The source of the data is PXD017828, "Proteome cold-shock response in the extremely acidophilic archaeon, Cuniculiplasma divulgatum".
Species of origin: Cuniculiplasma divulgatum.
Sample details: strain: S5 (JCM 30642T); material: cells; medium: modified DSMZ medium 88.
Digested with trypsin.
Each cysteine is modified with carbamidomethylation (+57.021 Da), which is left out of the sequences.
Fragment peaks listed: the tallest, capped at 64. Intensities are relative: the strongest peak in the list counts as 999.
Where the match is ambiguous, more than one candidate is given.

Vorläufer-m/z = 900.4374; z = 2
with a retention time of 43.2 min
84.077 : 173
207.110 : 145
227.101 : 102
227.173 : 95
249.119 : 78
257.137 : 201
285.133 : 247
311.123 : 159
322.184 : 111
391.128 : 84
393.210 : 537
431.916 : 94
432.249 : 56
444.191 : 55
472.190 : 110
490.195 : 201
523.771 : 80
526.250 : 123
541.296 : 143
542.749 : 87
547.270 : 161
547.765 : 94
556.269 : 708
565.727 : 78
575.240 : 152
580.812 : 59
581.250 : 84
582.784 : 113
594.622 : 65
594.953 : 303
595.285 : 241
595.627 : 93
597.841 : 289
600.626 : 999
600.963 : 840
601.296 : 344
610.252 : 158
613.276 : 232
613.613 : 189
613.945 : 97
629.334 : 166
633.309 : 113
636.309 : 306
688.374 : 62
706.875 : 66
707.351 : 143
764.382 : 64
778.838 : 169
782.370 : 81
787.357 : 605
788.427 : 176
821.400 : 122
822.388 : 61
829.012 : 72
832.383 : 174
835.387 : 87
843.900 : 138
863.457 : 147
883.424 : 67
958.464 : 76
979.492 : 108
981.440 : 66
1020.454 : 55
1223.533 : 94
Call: ILVNHGESENAQDFAR
ID confidence: 90%
Monoisotopic mass: 1798.8598 Da | Error: +0.2 ppm | Share of listed intensity explained: 21% | Bond coverage: 6 of 15 | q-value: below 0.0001 | Protein's organism: Cuniculiplasma divulgatum | Stretches of unproven order: V3-H5, G6-E9, Q12-R16
Ions assigned:
227.173: b2
547.270: b10(2+)
575.240: y10-NH3(2+)
582.784: b11(2+)
636.309: y5
707.351: y6
778.838: y14-NH3(2+)
787.357: y14(2+)
821.400: y7
835.387: y15-NH3(2+)
843.900: y15(2+)
979.492: b9
1020.454: y9-NH3
1223.533: y11